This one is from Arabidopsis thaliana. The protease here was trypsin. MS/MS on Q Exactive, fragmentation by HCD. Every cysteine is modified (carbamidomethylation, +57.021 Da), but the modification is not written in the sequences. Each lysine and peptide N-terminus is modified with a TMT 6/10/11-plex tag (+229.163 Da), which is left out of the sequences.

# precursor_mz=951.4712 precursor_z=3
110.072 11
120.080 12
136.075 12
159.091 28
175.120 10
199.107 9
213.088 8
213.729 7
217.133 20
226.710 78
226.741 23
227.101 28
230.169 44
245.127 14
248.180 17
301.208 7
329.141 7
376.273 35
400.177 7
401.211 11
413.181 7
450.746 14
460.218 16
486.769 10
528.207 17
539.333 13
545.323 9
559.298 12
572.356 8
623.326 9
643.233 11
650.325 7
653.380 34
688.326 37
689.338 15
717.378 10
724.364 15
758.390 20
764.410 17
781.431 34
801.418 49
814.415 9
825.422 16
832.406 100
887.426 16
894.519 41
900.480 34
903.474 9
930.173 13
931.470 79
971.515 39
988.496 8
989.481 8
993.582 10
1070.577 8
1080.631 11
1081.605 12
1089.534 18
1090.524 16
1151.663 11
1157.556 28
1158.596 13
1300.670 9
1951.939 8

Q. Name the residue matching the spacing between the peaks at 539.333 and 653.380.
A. The gap comes to 114.047. The residue that fits is asparagine (N), residue mass 114.043.

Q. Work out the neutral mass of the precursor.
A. Mass (neutral) 2851.392 Da, computed as (m/z − 1.00728) × 3.

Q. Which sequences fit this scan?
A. ALMGDDVPEWDDQASVIQNYK
Probability: 0.99
Close rivals: none found

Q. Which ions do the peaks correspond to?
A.
Imm-Y	136.075
Imm-W	159.091
tag ion	230.169
b1	301.208
y1	376.273
PEW internal	413.181
PEWD internal	528.207
y2	539.333
b3	545.323
PEWDD internal	643.233
y3	653.380
y10-17^2	689.338
b5	717.378
y4-17	764.410
y4	781.431
b6-18	814.415
b6	832.406
y5	894.519
a7	903.474
b7	931.470
y6	993.582
y7	1080.631
y8	1151.663
b9	1157.556

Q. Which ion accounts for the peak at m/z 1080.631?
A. What appears at m/z 1080.631 is y7, namely the last 7 residues (SVIQNYK), charge 1+.

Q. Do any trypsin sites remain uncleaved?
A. No.

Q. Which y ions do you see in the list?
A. y1, y2, y3, y4, y5, y6, y7 and y8.

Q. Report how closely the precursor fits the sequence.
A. Compared with the calculated m/z (951.4774), the error amounts to -6.5 ppm.